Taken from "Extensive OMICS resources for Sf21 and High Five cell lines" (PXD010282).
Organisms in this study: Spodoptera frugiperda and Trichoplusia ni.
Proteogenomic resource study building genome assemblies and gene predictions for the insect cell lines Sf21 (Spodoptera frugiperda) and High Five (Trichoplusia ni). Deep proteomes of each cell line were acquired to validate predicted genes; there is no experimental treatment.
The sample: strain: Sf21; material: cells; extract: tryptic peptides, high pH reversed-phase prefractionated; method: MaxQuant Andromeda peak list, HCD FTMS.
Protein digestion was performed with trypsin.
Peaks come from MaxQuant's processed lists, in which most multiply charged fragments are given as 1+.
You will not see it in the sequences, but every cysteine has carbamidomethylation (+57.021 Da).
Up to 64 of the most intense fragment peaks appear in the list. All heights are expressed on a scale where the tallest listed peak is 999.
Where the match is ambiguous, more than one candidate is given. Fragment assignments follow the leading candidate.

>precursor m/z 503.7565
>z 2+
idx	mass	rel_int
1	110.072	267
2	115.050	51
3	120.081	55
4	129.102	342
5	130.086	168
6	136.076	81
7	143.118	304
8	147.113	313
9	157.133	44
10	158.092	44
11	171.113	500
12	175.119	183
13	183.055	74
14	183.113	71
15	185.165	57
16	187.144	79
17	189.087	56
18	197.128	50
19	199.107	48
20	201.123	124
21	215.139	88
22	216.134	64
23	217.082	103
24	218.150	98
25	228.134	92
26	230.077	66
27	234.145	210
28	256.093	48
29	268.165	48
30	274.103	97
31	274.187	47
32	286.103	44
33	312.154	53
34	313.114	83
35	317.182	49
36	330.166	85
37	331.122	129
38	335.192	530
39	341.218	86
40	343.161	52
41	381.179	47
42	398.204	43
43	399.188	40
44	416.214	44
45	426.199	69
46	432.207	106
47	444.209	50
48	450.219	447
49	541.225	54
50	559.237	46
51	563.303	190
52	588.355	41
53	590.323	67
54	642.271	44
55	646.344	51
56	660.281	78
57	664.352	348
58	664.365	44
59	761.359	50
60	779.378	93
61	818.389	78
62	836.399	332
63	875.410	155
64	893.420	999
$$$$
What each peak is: 147.113 = y1 | 234.145 = y2 | 335.192 = y3 | 450.219 = y4 | 563.303 = y5 | 664.352 = y6 | 779.378 = y7 | 836.399 = y8 | 893.420 = y9 | 171.113 = b2 | 228.134 = b3 | 343.161 = b4 | 444.209 = b5 | 129.102 = y1-H2O | 130.086 = y1-NH3 | 216.134 = y2-H2O | 317.182 = y3-H2O | 432.207 = y4-H2O | 646.344 = y6-H2O | 818.389 = y8-H2O | 875.410 = y9-H2O | 426.199 = b5-H2O | 143.118 = a2 | 416.214 = a5 | 115.050 = int. GG | 187.144 = int. TL-CO | 189.087 = int. TS | 197.128 = int. TL-H2O | 215.139 = int. TL | 217.082 = int. DT | 230.077 = int. GGD | 256.093 = int. GDT-H2O | 274.103 = int. GDT | 312.154 = int. DTL-H2O | 330.166 = int. DTL | 331.122 = int. GGDT
Best candidate: LGGDTLDTSK
Match confidence: very high
Next best: none found
Modifications: none
Monoisotopic mass: 1005.4979 Da
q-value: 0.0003
Observed mass: 1005.498 Da
Residues whose order the peaks leave open: none